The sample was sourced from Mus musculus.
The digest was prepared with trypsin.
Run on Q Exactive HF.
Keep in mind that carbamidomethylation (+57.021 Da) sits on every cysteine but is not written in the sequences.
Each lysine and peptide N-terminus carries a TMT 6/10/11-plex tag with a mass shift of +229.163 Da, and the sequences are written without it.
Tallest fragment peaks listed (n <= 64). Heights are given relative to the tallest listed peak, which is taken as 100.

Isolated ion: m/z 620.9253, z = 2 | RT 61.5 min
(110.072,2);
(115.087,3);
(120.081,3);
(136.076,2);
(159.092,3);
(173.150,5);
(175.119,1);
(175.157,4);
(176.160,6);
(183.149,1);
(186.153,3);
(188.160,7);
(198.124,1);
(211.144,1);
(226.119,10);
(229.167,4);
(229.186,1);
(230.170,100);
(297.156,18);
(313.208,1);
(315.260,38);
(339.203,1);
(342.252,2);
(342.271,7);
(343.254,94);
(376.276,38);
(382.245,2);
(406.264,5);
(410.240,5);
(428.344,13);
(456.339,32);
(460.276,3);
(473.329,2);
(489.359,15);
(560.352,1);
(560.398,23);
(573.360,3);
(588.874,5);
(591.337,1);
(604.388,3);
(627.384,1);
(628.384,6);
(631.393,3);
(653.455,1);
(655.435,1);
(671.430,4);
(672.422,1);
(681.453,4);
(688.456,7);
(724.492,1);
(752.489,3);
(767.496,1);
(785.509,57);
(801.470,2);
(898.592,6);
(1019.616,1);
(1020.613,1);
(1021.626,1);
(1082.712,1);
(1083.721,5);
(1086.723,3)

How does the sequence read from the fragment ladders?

The precursor at m/z 620.9253, charge 2+, has a neutral mass of 1239.836 Da.

From a start of water plus a proton (19.018), the y ions read from the C-terminal end:
y1 376.276: +357.258 = K(+229.16)
y2 489.359: +113.083 = L/I
y3 560.398: +71.039 = A
y4 688.456: +128.058 = Q
y5 785.509: +97.053 = P
y6 898.592: +113.083 = L/I
Last y ion to MH+: 342.25 = L/I with the terminal +229.16

b ladder as read from the N-terminus, with a proton (1.007) as the base:
b1 343.254: +342.247 = L/I with the terminal +229.16
b2 456.339: +113.085 = L/I
b4 681.453: +225.114 = tentatively P + Q, order unknown
b5 752.489: +71.036 = A
Beyond the last b ion, up to the whole peptide (MH+, less water): 470.34 = tentatively K(+229.16) + L/I, order unknown

The spectrum matches LIPQALK, whose calculated mass is 1239.832 Da. The steps do not tell L from I, so the letters chosen there are not shown by the ladders.

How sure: 99%
Peak annotations:
  183.149 IP-CO internal
  198.124 PQ-CO internal
  211.144 IP internal
  226.119 PQ internal
  230.170 whole tag
  297.156 PQA internal
  315.260 a1
  339.203 IPQ internal
  343.254 b1
  376.276 y1
  410.240 IPQA internal
  428.344 a2
  456.339 b2
  489.359 y2
  560.398 y3
  653.455 a4
  671.430 y4-NH3
  681.453 b4
  688.456 y4
  724.492 a5
  752.489 b5
  785.509 y5
  898.592 y6